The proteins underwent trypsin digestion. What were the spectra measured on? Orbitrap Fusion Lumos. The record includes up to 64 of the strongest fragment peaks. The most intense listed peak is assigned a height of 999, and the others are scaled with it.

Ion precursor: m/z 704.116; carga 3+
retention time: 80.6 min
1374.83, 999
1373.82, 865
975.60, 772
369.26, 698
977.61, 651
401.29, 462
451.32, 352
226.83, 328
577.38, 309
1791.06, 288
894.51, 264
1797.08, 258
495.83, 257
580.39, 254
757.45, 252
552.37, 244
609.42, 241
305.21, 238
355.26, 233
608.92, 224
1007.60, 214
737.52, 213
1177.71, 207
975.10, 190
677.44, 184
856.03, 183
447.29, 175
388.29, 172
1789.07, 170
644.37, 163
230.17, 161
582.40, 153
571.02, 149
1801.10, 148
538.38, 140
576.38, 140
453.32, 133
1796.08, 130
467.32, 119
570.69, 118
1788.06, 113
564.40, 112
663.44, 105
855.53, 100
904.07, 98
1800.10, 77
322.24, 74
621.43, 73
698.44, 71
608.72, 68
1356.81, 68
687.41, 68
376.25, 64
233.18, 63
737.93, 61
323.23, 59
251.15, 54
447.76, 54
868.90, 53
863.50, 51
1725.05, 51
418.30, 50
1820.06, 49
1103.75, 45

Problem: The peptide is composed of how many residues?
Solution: 13 residues in total.

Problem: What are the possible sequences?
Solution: [+304.2071]-K[+304.2071]PVGILHIQDLLR
Confidence in the match: near certain

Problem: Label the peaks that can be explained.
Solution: 305.21 [cleaved tag], 369.26 [b1(2+)], 401.29 [y3], 447.76 [y7(2+)], 467.32 [b3(2+)], 495.83 [b4(2+)], 552.37 [b5(2+)], 608.92 [b6(2+)], 609.42 [b6(2+) 13C], 644.37 [y5], 677.44 [b7(2+)], 687.41 [y12(2+)], 698.44 [precursor-NH3(3+)], 737.52 [b1], 757.45 [y6], 855.53 [b10(2+)], 856.03 [b10(2+) 13C], 894.51 [y7], 1007.60 [y8], 1103.75 [b5], 1177.71 [y10], 1373.82 [y12], 1374.83 [y12 13C]

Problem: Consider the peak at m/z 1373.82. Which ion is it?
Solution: mz=1373.82; ion=y12; description=the last 12 residues (PVGILHIQDLLR), charge 1+

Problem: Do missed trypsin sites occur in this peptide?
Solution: It has none.

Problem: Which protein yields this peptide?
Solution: Polysialic acid capsule expression protein (kpsF, Q6MPN9), residues 310 to 322.

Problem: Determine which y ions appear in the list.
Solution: y3, y5, y6, y7, y8, y10 and y12.